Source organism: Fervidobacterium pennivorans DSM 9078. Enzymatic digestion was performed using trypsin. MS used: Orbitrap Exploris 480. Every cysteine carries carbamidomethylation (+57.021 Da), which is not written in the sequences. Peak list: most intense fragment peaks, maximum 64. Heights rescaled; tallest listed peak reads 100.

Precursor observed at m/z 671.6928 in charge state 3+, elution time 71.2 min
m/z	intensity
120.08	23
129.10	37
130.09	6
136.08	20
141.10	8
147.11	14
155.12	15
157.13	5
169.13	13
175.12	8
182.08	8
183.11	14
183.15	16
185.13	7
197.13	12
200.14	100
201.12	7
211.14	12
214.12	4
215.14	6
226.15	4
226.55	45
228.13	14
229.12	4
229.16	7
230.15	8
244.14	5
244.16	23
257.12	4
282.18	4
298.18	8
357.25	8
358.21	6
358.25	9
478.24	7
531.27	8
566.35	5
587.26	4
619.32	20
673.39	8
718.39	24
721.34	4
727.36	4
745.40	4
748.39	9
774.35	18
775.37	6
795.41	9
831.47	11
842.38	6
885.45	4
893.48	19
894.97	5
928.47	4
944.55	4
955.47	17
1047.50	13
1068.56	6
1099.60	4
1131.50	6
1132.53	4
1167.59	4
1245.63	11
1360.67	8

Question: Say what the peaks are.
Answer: 200.14 = a2; 129.10 = y1-H2O; 718.39 = y6; 120.08 = immonium F; 244.16 = y2; 619.32 = y5; 893.48 = y16 2+; 183.15 = int. IP-CO; 228.13 = b2; 147.11 = y1; 183.11 = int. VT-H2O; 169.13 = int. PV-CO; 211.14 = int. IP; 197.13 = int. PV; 831.47 = y7; 1245.63 = y11; 795.41 = y14 2+; 230.15 = int. TK; 1360.67 = y12; 298.18 = int. PVT; 201.12 = int. VT; 358.21 = y3; 130.09 = y1-NH3; 226.15 = y2-H2O; 229.12 = int. DL; 944.55 = y8; 214.12 = int. VN; 885.45 = b16 2+

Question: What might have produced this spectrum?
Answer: NIPVTKDGEDLIVNFNPK (confident, 99%)

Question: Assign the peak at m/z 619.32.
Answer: The ion at m/z 619.32 is y5, corresponding to the last 5 residues (NFNPK), charge 1+.

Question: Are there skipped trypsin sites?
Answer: No cut occurred after K6, so the count is 1.

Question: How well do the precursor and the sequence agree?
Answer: The m/z should be 671.6932 in theory, so the error is -0.6 ppm.